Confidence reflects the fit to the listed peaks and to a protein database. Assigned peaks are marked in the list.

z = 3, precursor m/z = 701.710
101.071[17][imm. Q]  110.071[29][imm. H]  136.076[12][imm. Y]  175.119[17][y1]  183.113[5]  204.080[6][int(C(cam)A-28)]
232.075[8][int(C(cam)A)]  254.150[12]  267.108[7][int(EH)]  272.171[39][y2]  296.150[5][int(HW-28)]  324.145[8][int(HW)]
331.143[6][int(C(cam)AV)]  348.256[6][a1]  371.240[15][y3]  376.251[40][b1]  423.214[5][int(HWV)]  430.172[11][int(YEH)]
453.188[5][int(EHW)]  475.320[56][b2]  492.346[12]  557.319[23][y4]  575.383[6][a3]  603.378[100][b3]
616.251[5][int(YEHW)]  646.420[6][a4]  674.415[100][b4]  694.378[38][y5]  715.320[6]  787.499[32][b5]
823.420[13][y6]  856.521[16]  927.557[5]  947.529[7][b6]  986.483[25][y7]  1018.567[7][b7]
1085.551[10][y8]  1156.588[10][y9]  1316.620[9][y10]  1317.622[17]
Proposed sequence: (tmtpro)-AVQALC(cam)AVYEHWVPR
Estimated confidence: 0.99
Molecular formula: C90[13C]7H148N24[15N]2O24S | Bond coverage: 14 of 14 | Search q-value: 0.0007 | Precursor neutral mass: 2102.108 Da | Order not fixed by the main ion series: none

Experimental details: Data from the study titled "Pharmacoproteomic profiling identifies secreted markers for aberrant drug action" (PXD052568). Taxonomy: Homo sapiens. The study profiled the effects of 46 drugs and 8 tool compounds with different levels of liver-injury concern on the secretome of HepaRG hepatocyte-like cells, using TMT-based proteomics. Intracellular thermal proteome profiling was used to link dysregulated mechanisms to extracellular markers. The sample: strain: HepaRG. The proteins had been digested by trypsin.